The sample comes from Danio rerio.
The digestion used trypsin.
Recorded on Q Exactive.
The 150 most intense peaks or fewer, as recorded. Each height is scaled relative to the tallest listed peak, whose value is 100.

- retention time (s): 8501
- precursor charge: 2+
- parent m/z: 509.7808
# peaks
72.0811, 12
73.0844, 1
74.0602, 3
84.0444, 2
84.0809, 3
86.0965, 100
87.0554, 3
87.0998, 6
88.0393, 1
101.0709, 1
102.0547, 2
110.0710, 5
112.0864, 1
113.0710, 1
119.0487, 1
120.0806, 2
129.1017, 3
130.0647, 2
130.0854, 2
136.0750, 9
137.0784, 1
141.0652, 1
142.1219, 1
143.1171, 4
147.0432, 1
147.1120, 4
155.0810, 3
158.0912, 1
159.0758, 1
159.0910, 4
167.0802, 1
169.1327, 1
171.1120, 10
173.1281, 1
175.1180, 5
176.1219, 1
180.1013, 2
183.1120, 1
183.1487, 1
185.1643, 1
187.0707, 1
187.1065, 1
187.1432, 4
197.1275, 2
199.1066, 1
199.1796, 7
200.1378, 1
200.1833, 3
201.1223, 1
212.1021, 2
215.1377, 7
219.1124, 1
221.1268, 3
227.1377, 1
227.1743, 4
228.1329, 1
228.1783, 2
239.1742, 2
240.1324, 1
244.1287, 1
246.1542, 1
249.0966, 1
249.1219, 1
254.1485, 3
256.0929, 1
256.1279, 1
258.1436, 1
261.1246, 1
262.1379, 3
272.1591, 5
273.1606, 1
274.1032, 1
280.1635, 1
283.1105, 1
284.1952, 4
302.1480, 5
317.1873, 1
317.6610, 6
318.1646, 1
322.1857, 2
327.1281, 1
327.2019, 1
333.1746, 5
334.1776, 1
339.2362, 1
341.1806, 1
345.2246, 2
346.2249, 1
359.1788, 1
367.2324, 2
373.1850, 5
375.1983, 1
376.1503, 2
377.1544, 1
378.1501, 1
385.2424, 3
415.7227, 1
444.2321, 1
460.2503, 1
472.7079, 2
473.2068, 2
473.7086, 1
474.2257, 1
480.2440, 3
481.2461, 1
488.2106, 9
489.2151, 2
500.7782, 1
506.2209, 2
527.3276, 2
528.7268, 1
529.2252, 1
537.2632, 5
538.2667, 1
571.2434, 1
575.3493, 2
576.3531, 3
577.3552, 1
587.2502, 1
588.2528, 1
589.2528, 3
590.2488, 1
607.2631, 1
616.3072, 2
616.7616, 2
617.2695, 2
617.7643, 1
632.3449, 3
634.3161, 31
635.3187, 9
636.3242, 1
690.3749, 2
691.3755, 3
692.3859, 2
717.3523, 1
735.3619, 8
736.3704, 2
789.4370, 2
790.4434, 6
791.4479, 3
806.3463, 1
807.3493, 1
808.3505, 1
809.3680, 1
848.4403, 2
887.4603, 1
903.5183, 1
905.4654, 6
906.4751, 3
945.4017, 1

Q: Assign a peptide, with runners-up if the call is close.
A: LGLTPGFADK
Probability correct: 0.99

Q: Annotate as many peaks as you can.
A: 147.11 -> y(1); 262.14 -> y(2); 333.17 -> y(3); 480.24 -> y(4); 537.26 -> y(5); 634.32 -> y(6); 317.66 -> y(6)++; 735.36 -> y(7); 848.44 -> y(8); 905.47 -> y(9); 171.11 -> b(2); 284.20 -> b(3); 385.24 -> b(4); 129.10 -> y(1)-H2O; 130.09 -> y(1)-NH3; 244.13 -> y(2)-H2O; 616.31 -> y(6)-H2O; 717.35 -> y(7)-H2O; 359.18 -> y(7)-H2O++; 415.72 -> y(8)-H2O++; 887.46 -> y(9)-H2O; 444.23 -> y(9)-H2O++; 367.23 -> b(4)-H2O; 143.12 -> a(2); 500.78 -> parent-H2O++; 155.08 -> int. PG; 159.08 -> int. AD-CO; 187.07 -> int. AD; 187.14 -> int. LT-CO; 197.13 -> int. LT-H2O; 199.11 -> int. TP; 215.14 -> int. LT; 219.11 -> int. FA; 254.15 -> int. GLT-H2O; 256.13 -> int. TPG; 272.16 -> int. GLT; 302.15 -> int. PGF; 373.19 -> int. PGFA; 488.21 -> int. PGFAD; 74.06 -> immonium T; 84.08 -> immonium K-NH3; 86.10 -> immonium L/I; 88.04 -> immonium D; 120.08 -> immonium F; 87.10 -> immonium L/I isotope; 273.16 -> int. GLT isotope; 318.16 -> y(6)++ isotope; 334.18 -> y(3) isotope; 481.25 -> y(4) isotope; 489.22 -> int. PGFAD isotope; 538.27 -> y(5) isotope; 635.32 -> y(6) isotope; 636.32 -> y(6) 2nd isotope; 736.37 -> y(7) isotope; 906.48 -> y(9) isotope

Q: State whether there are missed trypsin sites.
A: No, none.

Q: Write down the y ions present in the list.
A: y1, y2, y3, y4, y5, y6, y7, y8 and y9.

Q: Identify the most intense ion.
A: m/z 86.0965 is due to immonium L/I, that is, the immonium ion of leucine or isoleucine.